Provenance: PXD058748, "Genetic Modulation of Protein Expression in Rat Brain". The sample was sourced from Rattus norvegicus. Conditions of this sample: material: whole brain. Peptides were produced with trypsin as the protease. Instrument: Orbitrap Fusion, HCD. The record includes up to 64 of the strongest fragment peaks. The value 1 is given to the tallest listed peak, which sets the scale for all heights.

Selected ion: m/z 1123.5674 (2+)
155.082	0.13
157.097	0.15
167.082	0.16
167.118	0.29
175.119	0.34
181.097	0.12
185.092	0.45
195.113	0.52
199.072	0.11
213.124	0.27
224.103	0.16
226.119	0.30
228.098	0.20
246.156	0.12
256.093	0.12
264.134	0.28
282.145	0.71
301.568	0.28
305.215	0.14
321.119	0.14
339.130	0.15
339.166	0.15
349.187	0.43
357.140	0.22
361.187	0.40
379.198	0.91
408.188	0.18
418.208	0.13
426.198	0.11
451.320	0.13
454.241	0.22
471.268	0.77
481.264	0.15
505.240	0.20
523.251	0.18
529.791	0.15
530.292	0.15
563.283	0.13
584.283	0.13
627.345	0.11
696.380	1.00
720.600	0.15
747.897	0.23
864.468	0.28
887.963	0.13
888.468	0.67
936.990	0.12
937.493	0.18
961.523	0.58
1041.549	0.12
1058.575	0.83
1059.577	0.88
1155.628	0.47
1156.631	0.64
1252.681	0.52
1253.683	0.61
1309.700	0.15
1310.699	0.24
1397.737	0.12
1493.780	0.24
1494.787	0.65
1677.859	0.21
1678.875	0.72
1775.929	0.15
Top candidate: (+42.01)-SSGTPPPSPSGPPPPPAPQPQAR
Posterior probability: 99%
Alternatives: nothing close
PTMs: acetylation on the N-terminus
Theoretical neutral mass: 2245.1127 Da
Error: +3.3 ppm
Backbone bonds with an ion: 13 of 22
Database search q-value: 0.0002
Observed mass: 2245.120 Da
Order not shown by the fragments: S1-P5, P7-S8, P9-S10, P16-A17, P18-Q19, P20-Q21
Peak assignments: y1 175.119; b2-H2O 199.072; y2 246.156; b3-H2O 256.093; int(PPS-H2O) 264.134; int(PPS) 282.145; int(PSGP) 339.166; int(GPPP) 349.187; b4-H2O 357.140; int(PPPS) 379.198; int(PSPSG) 426.198; y4-NH3 454.241; y4 471.268; int(PPSPSG) 523.251; int(PPPSPS) 563.283; y6 696.380; y8 864.468; y18^2+ 887.963; y9 961.523; y10-NH3 1041.549; y10 1058.575; y10 isotope 1059.577; y11 1155.628; y11 isotope 1156.631; y12 1252.681; y12 isotope 1253.683; y13 1309.700; y13 isotope 1310.699; y15 1493.780; y17 1677.859